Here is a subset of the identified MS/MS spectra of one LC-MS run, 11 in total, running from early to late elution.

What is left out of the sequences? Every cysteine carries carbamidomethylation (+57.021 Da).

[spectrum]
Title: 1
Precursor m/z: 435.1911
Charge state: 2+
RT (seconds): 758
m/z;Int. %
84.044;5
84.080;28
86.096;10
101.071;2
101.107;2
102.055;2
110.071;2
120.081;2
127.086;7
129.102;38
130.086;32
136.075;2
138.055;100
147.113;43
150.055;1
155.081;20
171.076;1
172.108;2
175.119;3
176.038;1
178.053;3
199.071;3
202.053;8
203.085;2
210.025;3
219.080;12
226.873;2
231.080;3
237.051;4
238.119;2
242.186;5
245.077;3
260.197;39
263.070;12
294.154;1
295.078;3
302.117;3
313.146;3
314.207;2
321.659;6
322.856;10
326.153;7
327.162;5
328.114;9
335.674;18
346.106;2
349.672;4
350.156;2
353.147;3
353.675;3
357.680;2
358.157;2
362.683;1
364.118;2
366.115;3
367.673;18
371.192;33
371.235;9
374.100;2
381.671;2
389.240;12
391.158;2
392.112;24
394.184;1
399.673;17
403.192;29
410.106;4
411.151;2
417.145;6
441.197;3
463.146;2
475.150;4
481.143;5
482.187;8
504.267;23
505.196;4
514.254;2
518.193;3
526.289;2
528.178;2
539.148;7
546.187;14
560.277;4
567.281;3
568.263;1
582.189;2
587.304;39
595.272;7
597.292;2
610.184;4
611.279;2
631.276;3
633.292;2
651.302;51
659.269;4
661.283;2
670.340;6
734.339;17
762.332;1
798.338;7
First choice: AM[+15.9949]M[+15.9949]DELK (very strong)
PTMs: oxidation on M2 and oxidation on M3; Share of listed intensity explained: 61%; Bond coverage: 6 of 6; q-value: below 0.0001; Measured neutral mass: 868.368 Da; Order not shown by the fragments: none
Marked peaks: y(5) (651.302); y(1) (147.113); y(2) (260.197); y(5)-CH4SO (587.304); y(1)-H2O (129.102); y(1)-NH3 (130.086); p-CH4SO^2 (403.192); immonium K-NH3 (84.080); int(M[+15.9949]DE) (392.112); y(4) (504.267); b(2)-CH4SO (155.081); y(6)-CH4SO^2 (367.673); y(6)^2 (399.673); y(6)-CH4SO (734.339); b(5)-CH4SO (546.187); b(2) (219.080); y(3) (389.240); immonium L/I (86.096); y(5)^2 (326.153); int(M[+15.9949]M[+15.9949]DE) (539.148); y(6) (798.338); b(4)-CH4SO (417.145); immonium E-H2O (84.044); b(4) (481.143); y(2)-H2O (242.186); b(6)-CH4SO (659.269); b(5) (610.184); int(M[+15.9949]M[+15.9949]D) (410.106); int(M[+15.9949]DEL) (505.196); b(3) (366.115); b(3)-CH4SO (302.117); int(M[+15.9949]DE-H2O) (374.100); immonium E (102.055); y(5)-H2O (633.292); y(6)-NH3^2 (391.158); a(5) (582.189); immonium K (101.107); y(5)-CH4SO^2 (294.154)

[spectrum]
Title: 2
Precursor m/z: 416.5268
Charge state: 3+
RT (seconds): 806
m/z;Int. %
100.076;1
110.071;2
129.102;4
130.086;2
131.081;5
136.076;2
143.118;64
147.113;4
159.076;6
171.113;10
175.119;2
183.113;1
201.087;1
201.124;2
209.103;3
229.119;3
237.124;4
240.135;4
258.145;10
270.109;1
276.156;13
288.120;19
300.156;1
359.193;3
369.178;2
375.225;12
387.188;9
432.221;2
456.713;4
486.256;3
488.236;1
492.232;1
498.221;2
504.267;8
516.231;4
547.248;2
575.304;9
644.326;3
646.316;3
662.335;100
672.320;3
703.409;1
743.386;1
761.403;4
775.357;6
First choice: TYAHEVDQER (strong)
PTMs: none; Share of listed intensity explained: 8%; Bond coverage: 7 of 9; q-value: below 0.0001; Organism: Pisum sativum; Measured neutral mass: 1246.559 Da; Order not shown by the fragments: T1-Y2, Q8-E9
Marked peaks: y(6) (775.357); a(2) (237.124); y(7)^2 (456.713); y(5) (646.316); immonium H (110.071); y(3) (432.221); y(4) (547.248); immonium Y (136.076); y(1) (175.119); y(8)^2 (492.232)

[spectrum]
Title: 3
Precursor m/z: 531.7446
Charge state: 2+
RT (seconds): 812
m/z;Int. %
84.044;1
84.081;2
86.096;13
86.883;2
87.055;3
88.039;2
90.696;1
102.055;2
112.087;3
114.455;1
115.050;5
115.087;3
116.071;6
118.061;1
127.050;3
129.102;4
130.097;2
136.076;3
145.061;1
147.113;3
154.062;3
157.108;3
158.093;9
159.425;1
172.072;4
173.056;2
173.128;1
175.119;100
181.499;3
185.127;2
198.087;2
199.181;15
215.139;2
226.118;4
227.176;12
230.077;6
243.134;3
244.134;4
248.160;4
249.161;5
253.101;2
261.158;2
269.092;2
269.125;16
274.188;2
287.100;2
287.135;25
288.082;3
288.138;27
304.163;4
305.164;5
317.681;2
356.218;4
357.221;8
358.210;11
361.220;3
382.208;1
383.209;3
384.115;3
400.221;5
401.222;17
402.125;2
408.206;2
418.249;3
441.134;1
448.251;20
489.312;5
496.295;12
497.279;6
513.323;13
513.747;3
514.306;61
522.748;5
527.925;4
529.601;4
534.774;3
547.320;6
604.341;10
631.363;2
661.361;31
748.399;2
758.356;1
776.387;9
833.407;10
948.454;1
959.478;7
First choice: GGDGDGGVSSVR (very strong)
PTMs: none; Share of listed intensity explained: 38%; Bond coverage: 10 of 11; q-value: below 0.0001; Organism: Pisum sativum; Measured neutral mass: 1061.475 Da; Order not shown by the fragments: none
Marked peaks: y(1) (175.119); y(7) (661.361); y(4) (448.251); y(6) (604.341); y(9) (833.407); y(8) (776.387); y(1)-NH3 (158.093); y(5) (547.320); b(3) (230.077); b(2) (115.050); a(2) (87.055); y(3) (361.220); b(5)-H2O (384.115); y(1)-H2O (157.108); immonium R-NH3 (112.087); int(DGD) (288.082); b(5) (402.125); y(2) (274.188); b(4) (287.100); immonium D (88.039); y(9)-H2O^2 (408.206); b(6)-H2O (441.134)

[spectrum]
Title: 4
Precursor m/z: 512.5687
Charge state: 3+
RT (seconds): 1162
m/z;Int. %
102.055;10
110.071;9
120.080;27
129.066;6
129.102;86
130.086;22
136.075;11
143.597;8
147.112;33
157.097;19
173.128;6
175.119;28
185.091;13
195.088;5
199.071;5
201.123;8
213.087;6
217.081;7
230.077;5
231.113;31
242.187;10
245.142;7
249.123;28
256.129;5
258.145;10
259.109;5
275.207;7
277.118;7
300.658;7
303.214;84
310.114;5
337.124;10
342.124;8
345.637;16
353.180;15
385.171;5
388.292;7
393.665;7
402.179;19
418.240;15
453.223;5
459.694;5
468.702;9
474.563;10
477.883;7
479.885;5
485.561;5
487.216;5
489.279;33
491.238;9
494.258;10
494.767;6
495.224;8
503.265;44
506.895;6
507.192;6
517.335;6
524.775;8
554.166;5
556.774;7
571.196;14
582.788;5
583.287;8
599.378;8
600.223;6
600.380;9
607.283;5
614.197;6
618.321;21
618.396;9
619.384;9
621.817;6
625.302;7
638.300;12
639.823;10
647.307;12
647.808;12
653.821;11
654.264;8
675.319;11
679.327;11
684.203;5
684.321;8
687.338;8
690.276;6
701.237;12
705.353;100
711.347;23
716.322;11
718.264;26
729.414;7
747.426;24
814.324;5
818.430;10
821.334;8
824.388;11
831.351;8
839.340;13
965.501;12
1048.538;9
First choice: NDGHM[+15.9949]FLSEADKR (very strong)
PTMs: oxidation on M5; Share of listed intensity explained: 43%; Bond coverage: 11 of 12; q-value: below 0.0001; Organism: Pisum sativum; Measured neutral mass: 1534.684 Da; Order not shown by the fragments: N1-D2
Marked peaks: y(6) (705.353); y(2) (303.214); y(4) (489.279); y(1) (175.119); immonium F (120.080); b(6) (718.264); y(5) (618.321); y(3) (418.240); y(6)^2 (353.180); b(5) (571.196); y(8) (965.501); b(6)-NH3 (701.237); y(11)^2 (653.821); immonium E (102.055); y(7) (818.430); p-CH4SO^3 (491.238); y(9)-CH4SO (1048.538); immonium H (110.071); b(6)-CH4SO (654.264); int(GHM[+15.9949]) (342.124); b(7) (831.351); y(2)-NH3^2 (143.597); y(6)-H2O (687.338); int(M[+15.9949]FLS) (495.224); y(9)-CH4SO^2 (524.775); y(10)^2 (625.302); y(4)^2 (245.142); y(9)^2 (556.774); y(5)-H2O^2 (300.658); y(11)-CH4SO^2 (621.817); b(5)-CH4SO (507.192); p-NH3^3 (506.895); b(8)^2 (459.694); b(7)-NH3 (814.324); b(5)-NH3 (554.166); int(DGH) (310.114); b(2) (230.077)

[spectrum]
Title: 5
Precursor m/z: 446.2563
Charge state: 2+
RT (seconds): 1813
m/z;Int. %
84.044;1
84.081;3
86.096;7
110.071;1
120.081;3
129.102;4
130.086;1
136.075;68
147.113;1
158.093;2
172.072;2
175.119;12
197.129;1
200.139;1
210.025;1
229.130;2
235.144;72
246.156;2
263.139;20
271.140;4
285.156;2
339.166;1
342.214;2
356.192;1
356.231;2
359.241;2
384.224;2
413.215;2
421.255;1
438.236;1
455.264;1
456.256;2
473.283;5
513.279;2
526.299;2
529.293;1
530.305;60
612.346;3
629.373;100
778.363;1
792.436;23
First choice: VYVGNLAR (very strong)
PTMs: none; Share of listed intensity explained: 93%; Bond coverage: 7 of 7; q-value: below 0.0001; Organism: Pisum sativum; Measured neutral mass: 890.498 Da; Order not shown by the fragments: none
Marked peaks: y(6) (629.373); a(2) (235.144); immonium Y (136.075); y(5) (530.305); y(7) (792.436); b(2) (263.139); y(1) (175.119); immonium L/I (86.096); y(4) (473.283); int(VGN) (271.140); y(6)-NH3 (612.346); y(5)-NH3 (513.279); y(2) (246.156); y(3)-NH3 (342.214); y(2)-NH3 (229.130); y(4)-NH3 (456.256); y(3) (359.241); y(1)-NH3 (158.093); int(GNL) (285.156); int(VGNL) (384.224); int(GN) (172.072); int(GNLA) (356.192)

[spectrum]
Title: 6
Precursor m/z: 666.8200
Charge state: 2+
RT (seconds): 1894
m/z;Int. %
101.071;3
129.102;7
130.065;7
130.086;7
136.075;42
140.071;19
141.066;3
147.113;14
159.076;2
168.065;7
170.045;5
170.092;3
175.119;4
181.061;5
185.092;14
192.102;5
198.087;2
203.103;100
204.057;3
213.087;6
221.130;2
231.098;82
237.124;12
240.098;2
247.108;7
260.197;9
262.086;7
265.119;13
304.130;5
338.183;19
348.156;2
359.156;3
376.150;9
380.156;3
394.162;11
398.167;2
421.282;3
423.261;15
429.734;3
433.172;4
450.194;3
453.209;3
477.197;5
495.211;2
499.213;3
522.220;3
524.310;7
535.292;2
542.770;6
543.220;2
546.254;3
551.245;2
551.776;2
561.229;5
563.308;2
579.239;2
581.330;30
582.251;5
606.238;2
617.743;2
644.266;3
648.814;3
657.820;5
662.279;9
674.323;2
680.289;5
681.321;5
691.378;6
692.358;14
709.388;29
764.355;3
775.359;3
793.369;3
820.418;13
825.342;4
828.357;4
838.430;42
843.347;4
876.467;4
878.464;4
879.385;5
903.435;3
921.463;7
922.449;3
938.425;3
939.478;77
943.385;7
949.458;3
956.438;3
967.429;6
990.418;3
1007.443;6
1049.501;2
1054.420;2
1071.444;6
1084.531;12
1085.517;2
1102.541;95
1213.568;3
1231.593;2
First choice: TEYTEQGTYIK (very strong)
PTMs: none; Share of listed intensity explained: 73%; Bond coverage: 10 of 10; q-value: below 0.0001; Organism: Pisum sativum; Measured neutral mass: 1331.625 Da; Order not shown by the fragments: none
Marked peaks: a(2) (203.103); y(9) (1102.541); b(2) (231.098); y(8) (939.478); immonium Y (136.075); y(7) (838.430); y(5) (581.330); y(6) (709.388); y(3) (423.261); y(1) (147.113); y(6)-NH3 (692.358); int(YT) (265.119); y(7)-H2O (820.418); int(YT-CO) (237.124); y(9)-H2O (1084.531); b(3) (394.162); y(2) (260.197); b(3)-H2O (376.150); y(1)-NH3 (130.086); int(YT-H2O) (247.108); y(4) (524.310); y(1)-H2O (129.102); y(8)-H2O (921.463); y(9)-H2O^2 (542.770); b(2)-H2O (213.087); y(6)-H2O (691.378); p-H2O^2 (657.820); b(4)-H2O (477.197); y(8)-NH3 (922.449); immonium Q (101.071); int(TEQ) (359.156); int(YTEQ) (522.220); y(10)-H2O (1213.568); int(GT-H2O) (141.066); y(9)-NH3 (1085.517); int(GT) (159.076); y(9)^2 (551.776); b(4) (495.211); b(5)-H2O (606.238); y(10) (1231.593)

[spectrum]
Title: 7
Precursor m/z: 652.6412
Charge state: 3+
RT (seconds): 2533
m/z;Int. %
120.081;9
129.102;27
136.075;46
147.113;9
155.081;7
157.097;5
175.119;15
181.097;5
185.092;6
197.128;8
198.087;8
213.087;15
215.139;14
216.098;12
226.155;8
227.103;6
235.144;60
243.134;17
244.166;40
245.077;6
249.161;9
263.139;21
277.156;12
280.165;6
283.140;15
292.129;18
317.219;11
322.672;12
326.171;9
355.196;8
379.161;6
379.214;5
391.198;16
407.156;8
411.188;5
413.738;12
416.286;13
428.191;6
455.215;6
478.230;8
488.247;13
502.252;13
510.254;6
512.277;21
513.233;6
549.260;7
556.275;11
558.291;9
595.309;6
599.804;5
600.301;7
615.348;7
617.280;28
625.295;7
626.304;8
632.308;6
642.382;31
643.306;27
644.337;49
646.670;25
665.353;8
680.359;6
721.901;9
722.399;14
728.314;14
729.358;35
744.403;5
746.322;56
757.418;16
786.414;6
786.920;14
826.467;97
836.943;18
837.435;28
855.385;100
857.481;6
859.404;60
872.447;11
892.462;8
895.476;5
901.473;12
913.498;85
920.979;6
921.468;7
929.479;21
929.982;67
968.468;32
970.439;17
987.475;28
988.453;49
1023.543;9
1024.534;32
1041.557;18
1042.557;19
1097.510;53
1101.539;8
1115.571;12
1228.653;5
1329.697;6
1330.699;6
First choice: KPSNESPDIEIEDEEPK (very strong)
PTMs: none; Share of listed intensity explained: 33%; Bond coverage: 12 of 16; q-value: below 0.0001; Organism: Pisum sativum; Measured neutral mass: 1954.902 Da; Order not shown by the fragments: K1-P2, N4-E5, P7-D8
Marked peaks: b(8) (855.385); y(7) (859.404); y(6) (746.322); b(10) (1097.510); y(8) (988.453); y(2) (244.166); b(9) (968.468); y(5) (617.280); b(6) (643.306); y(1)-H2O (129.102); y(8)-H2O (970.439); y(6)-H2O (728.314); y(4) (502.252); b(5) (556.275); y(1) (147.113); int(PDI) (326.171); y(9) (1101.539); y(3)-H2O (355.196); b(2) (226.155); b(10)^2 (549.260); b(6)-H2O (625.295); b(8)^2 (428.191); int(PDIE) (455.215); b(3)^2 (157.097)
Likely also present: VYQSPSPEVGLK, 2+, precursor 652.35. Ions: b(2) (263.139); y(3) (317.219); b(3) (391.198); y(4) (416.286); b(4) (478.230); y(6) (642.382); y(8) (826.467); y(9) (913.498); b(9) (987.475); y(10) (1041.557)

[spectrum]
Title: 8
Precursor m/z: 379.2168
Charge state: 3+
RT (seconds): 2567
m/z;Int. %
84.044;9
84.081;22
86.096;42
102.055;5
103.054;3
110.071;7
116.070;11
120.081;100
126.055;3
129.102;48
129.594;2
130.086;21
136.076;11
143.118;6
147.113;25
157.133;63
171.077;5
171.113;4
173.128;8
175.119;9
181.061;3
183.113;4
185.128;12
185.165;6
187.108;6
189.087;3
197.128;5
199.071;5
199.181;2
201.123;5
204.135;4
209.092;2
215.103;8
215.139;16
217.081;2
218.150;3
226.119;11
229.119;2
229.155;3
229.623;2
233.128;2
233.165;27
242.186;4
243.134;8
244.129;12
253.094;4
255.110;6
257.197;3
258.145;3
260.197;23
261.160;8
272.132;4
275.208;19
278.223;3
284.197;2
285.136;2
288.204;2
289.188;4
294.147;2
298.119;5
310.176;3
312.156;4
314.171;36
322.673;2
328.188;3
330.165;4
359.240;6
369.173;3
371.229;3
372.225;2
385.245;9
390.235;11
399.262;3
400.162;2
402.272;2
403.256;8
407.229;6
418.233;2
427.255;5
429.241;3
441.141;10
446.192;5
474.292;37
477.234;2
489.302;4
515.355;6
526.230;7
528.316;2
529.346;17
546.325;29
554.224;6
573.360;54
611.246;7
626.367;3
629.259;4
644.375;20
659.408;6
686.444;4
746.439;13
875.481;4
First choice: FLESLGVDKK (very strong)
PTMs: none; Share of listed intensity explained: 42%; Bond coverage: 8 of 9; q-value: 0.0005; Organism: Pisum sativum; Measured neutral mass: 1134.629 Da; Order not shown by the fragments: F1-L2
Marked peaks: immonium F (120.081); y(1)-H2O (129.102); immonium L/I (86.096); y(5) (546.325); a(2) (233.165); y(1) (147.113); immonium K-NH3 (84.081); y(1)-NH3 (130.086); y(2) (275.208); y(7) (746.439); y(3) (390.235); immonium E-H2O (84.044); b(2) (261.160); y(3)-NH3^2 (187.108); y(6) (659.408); immonium E (102.055); int(LES-H2O) (312.156); int(LES) (330.165); y(8) (875.481); y(4) (489.302); int(SLG) (258.145); y(8)-H2O^2 (429.241); y(2)-H2O (257.197); y(3)-H2O (372.225); y(5)-H2O (528.316); y(2)-NH3^2 (129.594); b(4) (477.234)

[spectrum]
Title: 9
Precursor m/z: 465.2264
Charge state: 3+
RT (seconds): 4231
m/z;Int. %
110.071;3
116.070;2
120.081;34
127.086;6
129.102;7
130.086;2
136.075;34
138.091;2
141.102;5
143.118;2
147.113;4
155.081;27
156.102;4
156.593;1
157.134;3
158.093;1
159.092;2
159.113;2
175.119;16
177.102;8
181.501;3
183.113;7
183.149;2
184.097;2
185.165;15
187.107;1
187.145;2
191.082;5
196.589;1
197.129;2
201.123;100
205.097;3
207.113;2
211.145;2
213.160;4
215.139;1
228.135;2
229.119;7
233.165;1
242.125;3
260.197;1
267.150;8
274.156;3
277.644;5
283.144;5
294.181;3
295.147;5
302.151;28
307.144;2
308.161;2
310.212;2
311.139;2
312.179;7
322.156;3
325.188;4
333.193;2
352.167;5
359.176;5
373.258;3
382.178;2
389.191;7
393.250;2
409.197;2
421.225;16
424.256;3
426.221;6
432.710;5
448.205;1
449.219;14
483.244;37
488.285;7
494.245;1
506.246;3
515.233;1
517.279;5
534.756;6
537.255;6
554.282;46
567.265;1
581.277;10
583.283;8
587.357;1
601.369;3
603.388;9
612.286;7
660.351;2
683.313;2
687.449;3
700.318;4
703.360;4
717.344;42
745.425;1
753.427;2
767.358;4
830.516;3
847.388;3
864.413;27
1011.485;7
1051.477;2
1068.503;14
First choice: DLPGFFYAGNHR (very strong)
PTMs: none; Share of listed intensity explained: 75%; Bond coverage: 10 of 11; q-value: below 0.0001; Organism: Pisum sativum; Measured neutral mass: 1392.657 Da; Order not shown by the fragments: D1-L2
Marked peaks: a(2) (201.123); y(5) (554.282); y(6) (717.344); y(4) (483.244); immonium Y (136.075); immonium F (120.081); int(PGF) (302.151); y(7) (864.413); int(PG) (155.081); y(1) (175.119); y(9) (1068.503); int(PGFF) (449.219); int(GF-CO) (177.102); int(FF-CO) (267.150); y(10)^2 (583.283); y(10)^3 (389.191); y(2) (312.179); b(2) (229.119); int(PGFFY) (612.286); y(8) (1011.485); int(PG-CO) (127.086); y(9)^2 (534.756); y(3) (426.221); y(5)-NH3 (537.255); int(GFF) (352.167); int(FY-CO) (283.144); int(FF) (295.147); y(6)^2 (359.176); y(5)^2 (277.644); y(7)^2 (432.710); y(6)-NH3 (700.318); y(4)^2 (242.125); y(8)^2 (506.246); int(GF) (205.097); y(7)-NH3 (847.388); immonium H (110.071); y(9)-NH3 (1051.477); int(FY) (311.139); b(3)-H2O (308.161); int(LP-CO) (183.149); int(LP) (211.145); y(3)-NH3 (409.197); int(FYA) (382.178); y(1)-NH3 (158.093); y(2)^2 (156.593); int(GFFY) (515.233)

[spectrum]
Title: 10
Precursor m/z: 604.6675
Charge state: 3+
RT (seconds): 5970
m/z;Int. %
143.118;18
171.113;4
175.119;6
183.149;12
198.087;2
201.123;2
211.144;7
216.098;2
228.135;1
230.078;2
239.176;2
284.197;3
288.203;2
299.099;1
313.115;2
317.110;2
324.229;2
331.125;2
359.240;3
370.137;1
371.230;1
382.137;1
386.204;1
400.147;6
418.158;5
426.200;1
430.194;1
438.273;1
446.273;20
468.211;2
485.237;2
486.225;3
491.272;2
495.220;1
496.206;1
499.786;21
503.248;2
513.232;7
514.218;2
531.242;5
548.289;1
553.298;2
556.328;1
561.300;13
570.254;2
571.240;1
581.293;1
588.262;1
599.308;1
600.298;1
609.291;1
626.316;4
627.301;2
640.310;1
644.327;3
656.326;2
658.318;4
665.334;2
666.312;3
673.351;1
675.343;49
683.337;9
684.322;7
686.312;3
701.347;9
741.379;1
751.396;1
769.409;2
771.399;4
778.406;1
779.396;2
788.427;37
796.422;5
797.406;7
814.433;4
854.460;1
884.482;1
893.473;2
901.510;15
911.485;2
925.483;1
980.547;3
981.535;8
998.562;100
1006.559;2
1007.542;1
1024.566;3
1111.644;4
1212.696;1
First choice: GLLSDNTLPLLNDSALR (very strong)
PTMs: none; Share of listed intensity explained: 85%; Bond coverage: 14 of 16; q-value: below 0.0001; Organism: Pisum sativum; Measured neutral mass: 1810.981 Da; Order not shown by the fragments: G1-L2, D5-N6
Marked peaks: y(9) (998.562); y(6) (675.343); y(7) (788.427); y(9)^2 (499.786); y(4) (446.273); a(2) (143.118); y(8) (901.510); y(5) (561.300); int(LP-CO) (183.149); b(7) (701.347); b(7)-H2O (683.337); y(9)-NH3 (981.535); b(7)-NH3 (684.322); b(8)-NH3 (797.406); int(LP) (211.144); y(1) (175.119); int(SDNT) (418.158); b(8)-H2O (796.422); y(6)-NH3 (658.318); b(8) (814.433); b(2) (171.113); y(10) (1111.644); y(7)-NH3 (771.399); b(3) (284.197); b(10) (1024.566); y(9)-H2O (980.547); y(3) (359.240); b(9) (911.485); int(LPL) (324.229); int(DNT-H2O) (313.115); int(DN) (230.078); int(PLLND) (553.298); int(NT) (216.098); b(9)-H2O (893.473); int(DNT) (331.125); y(2) (288.203); b(10)-H2O (1006.559); int(NT-H2O) (198.087); y(9)-NH3^2 (491.272); int(SDN) (317.110); int(LS) (201.123); y(8)-NH3 (884.482); int(LSDN) (430.194); b(10)-NH3 (1007.542); int(PLLN) (438.273); b(4) (371.230); int(LN) (228.135); b(6) (600.298); a(7) (673.351); y(11) (1212.696); int(SDN-H2O) (299.099); y(10)^2 (556.328); y(7)-NH3^2 (386.204)

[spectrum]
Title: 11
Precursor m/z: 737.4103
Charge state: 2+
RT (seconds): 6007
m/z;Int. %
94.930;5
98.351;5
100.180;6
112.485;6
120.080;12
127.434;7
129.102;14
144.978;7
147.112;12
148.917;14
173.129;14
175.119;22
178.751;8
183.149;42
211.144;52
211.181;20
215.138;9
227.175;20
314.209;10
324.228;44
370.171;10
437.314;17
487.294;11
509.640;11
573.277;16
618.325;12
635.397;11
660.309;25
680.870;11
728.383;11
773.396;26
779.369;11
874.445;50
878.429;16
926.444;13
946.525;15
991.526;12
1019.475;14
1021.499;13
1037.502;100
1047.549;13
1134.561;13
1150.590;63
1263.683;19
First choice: LPILYTLSWPDR (very strong)
PTMs: none; Share of listed intensity explained: 64%; Bond coverage: 9 of 11; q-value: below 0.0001; Organism: Pisum sativum; Measured neutral mass: 1472.806 Da; Order not shown by the fragments: W9-D11
Marked peaks: y(8) (1037.502); y(9) (1150.590); b(2) (211.144); y(7) (874.445); b(3) (324.228); a(2) (183.149); y(6) (773.396); y(5) (660.309); y(1) (175.119); int(IL) (227.175); y(10) (1263.683); b(4) (437.314); y(4) (573.277); int(PILY) (487.294); y(11)^2 (680.870); y(3)-NH3 (370.171); int(TL) (215.138)

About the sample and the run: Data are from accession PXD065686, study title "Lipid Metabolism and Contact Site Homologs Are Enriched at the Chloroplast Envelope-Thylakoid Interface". Species sampled: Lathyrus oleraceus. Sample conditions: material: chloroplast membrane fraction; extract: sucrose gradient membrane fraction, in-gel tryptic digest. Enzymatic digestion was performed using trypsin. Instrument | Orbitrap Eclipse.